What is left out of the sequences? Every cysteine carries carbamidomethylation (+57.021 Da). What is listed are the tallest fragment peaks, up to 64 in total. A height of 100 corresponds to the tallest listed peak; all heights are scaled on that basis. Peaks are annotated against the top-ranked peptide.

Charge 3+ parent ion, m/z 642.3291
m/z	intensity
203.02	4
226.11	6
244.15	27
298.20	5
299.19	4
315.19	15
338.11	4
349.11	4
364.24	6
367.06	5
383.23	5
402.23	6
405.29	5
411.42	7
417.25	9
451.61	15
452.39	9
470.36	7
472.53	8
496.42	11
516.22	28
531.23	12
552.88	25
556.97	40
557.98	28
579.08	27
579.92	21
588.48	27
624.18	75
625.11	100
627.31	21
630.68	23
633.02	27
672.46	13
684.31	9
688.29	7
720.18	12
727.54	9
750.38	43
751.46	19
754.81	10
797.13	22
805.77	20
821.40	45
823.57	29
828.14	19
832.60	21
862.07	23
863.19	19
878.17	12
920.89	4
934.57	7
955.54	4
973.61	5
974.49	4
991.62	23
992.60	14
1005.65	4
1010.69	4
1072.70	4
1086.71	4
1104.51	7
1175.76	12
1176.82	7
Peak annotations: 244.15 [y(2)]; 315.19 [y(3)]; 402.23 [y(4)]; 516.22 [y(6)]; 750.38 [y(8)]; 821.40 [y(9)]; 411.42 [y(9)++]; 934.57 [y(10)]; 1005.65 [y(11)]; 627.31 [y(13)++]; 684.31 [y(14)++]; 754.81 [y(16)++]; 862.07 [y(18)++]; 203.02 [b(2)]; 417.25 [b(4)]; 672.46 [b(7)]; 991.62 [b(10)]; 496.42 [b(10)++]; 1104.51 [b(11)]; 552.88 [b(11)++]; 1175.76 [b(12)]; 588.48 [b(12)++]; 226.11 [y(2)-H2O]; 470.36 [b(5)-H2O]; 832.60 [b(18)-H2O++]; 797.13 [b(17)-H2O++ or y(17)-NH3++]; 805.77 [b(17)++ or y(17)++]; 751.46 [y(8) 13C]; 992.60 [b(10) 13C]; 1176.82 [b(12) 13C]
Leading candidate: TTLTAALTM[Oxidation]ALASM[Oxidation]GGSAPK (99%)
PTMs: oxidation on M9 and oxidation on M14; Elemental formula: C80H141N21O29S2; Monoisotopic mass: 1923.9646 Da; Precursor mass error: +0.5 ppm; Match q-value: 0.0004; Precursor neutral mass: 1923.965 Da; Order not fixed by the main ion series: L3-T4, T8-M9, S13-M14, P19-K20

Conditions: Source organism: Populus tremula x Populus alba. Recorded for this sample: strain: INRA 717-1B4; material: leaf; extract: chitin bead affinity pull-down, SDS-PAGE gel slice in-gel tryptic digest. Proteins were digested with trypsin. For these measurements the instrument was LTQ Orbitrap Velos. Expect fragment mass errors of up to 0.5 m/z.